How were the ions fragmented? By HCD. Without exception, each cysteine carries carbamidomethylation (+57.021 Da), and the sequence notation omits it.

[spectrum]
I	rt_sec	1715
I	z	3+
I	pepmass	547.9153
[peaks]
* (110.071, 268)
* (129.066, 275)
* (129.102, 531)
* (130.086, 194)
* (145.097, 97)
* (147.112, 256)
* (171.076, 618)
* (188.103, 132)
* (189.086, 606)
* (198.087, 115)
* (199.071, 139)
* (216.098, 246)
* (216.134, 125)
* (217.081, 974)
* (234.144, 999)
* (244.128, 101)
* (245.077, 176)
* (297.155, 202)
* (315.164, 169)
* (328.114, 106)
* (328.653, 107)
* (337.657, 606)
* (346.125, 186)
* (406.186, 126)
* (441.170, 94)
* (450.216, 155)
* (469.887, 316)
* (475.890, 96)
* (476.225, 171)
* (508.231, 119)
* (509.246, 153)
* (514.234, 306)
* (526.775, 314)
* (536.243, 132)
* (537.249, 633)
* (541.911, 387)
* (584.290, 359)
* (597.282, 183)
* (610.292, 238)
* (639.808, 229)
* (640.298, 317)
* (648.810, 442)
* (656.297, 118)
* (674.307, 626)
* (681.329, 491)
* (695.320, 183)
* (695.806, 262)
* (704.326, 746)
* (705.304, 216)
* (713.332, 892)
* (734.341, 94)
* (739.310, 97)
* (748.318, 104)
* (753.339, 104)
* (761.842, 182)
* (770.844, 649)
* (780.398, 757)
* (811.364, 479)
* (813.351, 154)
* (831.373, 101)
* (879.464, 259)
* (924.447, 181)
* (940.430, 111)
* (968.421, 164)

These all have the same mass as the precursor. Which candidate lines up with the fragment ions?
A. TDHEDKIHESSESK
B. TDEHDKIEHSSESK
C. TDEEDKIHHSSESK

Pick C, TDEEDKIHHSSESK. Ion types: b and y; matched: 8 for A, 13 for B and 19 for C.

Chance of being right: 99%
Assignments:
y1 +K	147.11
y2 +S	234.14
y4 +SE	450.22
y5 +S	537.25
y6 +H	674.31
y6(2+)	337.66
y7 +H	811.36
y7(2+)	406.19
y8 +I	924.45
y9(2+) +K	526.78
y10(2+) +D	584.29
y11(2+) +E	648.81
y12(2+) +E	713.33
y12(3+)	475.89
y13(2+) +D	770.84
y13(3+)	514.23
b2 +TD	217.08
b3 +E	346.13
b7	831.37
b8 +H	968.42
b13(2+)	748.32
y1-18	129.10
y1-17	130.09
y2-18	216.13
y6-18	656.30
y6-18(2+)	328.65
y11-18(2+)	639.81
y11-17(2+)	640.30
y12-18(2+)	704.33
y13-18(2+)	761.84
b2-18	199.07
b3-18	328.11
b13-18(2+)	739.31
a2	189.09
a8	940.43
parent-18(3+)	541.91
DK internal	244.13
DE internal	245.08
HSSE internal	441.17
imm H	110.07